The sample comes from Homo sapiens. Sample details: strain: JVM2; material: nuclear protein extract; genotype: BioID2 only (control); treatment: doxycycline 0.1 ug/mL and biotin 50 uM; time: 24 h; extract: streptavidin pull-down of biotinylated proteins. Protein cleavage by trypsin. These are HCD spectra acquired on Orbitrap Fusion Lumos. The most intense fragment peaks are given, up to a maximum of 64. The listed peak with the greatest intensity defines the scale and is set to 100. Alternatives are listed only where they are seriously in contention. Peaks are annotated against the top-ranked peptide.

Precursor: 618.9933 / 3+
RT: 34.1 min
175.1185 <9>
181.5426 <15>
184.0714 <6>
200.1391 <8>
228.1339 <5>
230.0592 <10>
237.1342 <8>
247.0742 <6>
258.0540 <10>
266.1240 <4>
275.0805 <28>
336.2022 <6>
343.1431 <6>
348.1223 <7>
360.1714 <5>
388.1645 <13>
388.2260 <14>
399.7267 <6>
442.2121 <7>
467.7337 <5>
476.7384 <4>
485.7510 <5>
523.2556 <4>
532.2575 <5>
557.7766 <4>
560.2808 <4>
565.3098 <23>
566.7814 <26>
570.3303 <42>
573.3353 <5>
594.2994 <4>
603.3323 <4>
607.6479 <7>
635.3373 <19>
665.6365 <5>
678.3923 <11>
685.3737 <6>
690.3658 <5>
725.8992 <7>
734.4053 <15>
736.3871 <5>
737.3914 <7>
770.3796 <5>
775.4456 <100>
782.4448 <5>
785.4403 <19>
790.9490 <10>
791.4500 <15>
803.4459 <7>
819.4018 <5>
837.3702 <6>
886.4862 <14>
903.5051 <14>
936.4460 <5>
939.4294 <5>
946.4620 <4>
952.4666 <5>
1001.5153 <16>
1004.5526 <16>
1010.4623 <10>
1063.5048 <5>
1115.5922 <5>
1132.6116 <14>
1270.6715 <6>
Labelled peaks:
175.1185: y1+
565.3098: y4+
678.3923: y5+
775.4456: y6+
388.2260: y6++
903.5051: y7+
1004.5526: y8+
1132.6116: y9+
635.3373: y10++
734.4053: y12++
790.9490: y13++
275.0805: b2+
388.1645: b3+
952.4666: b8+
476.7384: b8++
1115.5922: y9-NH3+
725.8992: y12-NH3++
258.0540: b2-NH3+
467.7337: b8-H2O++
1063.5048: b9-NH3+
532.2575: b9-NH3++
360.1714: a3+
200.1391: int NI-CO
228.1339: int NI
237.1342: int VH
266.1240: int HQ
336.2022: int VVH
791.4500: y13++ M+1
What it could be:
#1 C(cam)NIVVHQTQPLYNIR - 0.99
Calculated monoisotopic mass: 1853.9570 Da; Share of listed intensity explained: 56%; Cleavages seen: 10 of 14; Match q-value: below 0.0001; Species: Homo sapiens; Neutral mass: 1853.958 Da; Residues the ladder does not order: C1-N2, Y12-I14